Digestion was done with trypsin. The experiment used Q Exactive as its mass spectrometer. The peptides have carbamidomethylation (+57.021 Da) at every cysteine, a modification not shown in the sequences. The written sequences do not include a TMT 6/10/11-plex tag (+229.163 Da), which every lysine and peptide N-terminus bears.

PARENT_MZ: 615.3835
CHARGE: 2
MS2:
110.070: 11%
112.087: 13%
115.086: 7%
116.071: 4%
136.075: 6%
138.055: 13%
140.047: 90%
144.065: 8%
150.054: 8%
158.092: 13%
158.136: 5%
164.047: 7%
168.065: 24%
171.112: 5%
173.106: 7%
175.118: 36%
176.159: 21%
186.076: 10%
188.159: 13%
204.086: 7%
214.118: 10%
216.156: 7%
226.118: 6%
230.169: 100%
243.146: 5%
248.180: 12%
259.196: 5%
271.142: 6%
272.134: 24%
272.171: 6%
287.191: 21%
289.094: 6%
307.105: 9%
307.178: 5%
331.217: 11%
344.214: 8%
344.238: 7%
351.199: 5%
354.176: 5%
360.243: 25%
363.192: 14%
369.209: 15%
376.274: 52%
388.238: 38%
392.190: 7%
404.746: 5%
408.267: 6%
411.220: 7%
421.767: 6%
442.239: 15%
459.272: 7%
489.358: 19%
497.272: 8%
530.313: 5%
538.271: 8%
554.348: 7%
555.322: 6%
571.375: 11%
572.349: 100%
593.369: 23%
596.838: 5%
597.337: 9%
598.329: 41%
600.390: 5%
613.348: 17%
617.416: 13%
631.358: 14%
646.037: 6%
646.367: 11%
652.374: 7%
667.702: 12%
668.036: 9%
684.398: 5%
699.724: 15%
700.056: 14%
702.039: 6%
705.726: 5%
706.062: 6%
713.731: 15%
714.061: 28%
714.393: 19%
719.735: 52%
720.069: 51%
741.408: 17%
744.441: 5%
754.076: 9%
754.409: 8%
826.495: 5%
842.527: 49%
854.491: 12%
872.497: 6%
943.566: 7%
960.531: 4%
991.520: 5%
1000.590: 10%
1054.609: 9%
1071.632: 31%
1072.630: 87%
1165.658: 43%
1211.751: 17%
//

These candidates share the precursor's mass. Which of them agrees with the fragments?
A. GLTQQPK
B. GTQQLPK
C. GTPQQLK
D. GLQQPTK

Selected: C, GTPQQLK.

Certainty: 98%
Peak annotations:
- whole tag, 230.169
- a1, 259.196
- b1, 287.191
- a2, 360.243
- y1, 376.274
- b2, 388.238
- y5 2+, 421.767
- y2, 489.358
- y3-NH3, 600.390
- b4, 613.348
- y3, 617.416
- b5, 741.408
- a6, 826.495
- y5, 842.527
- b6, 854.491
- y6, 943.566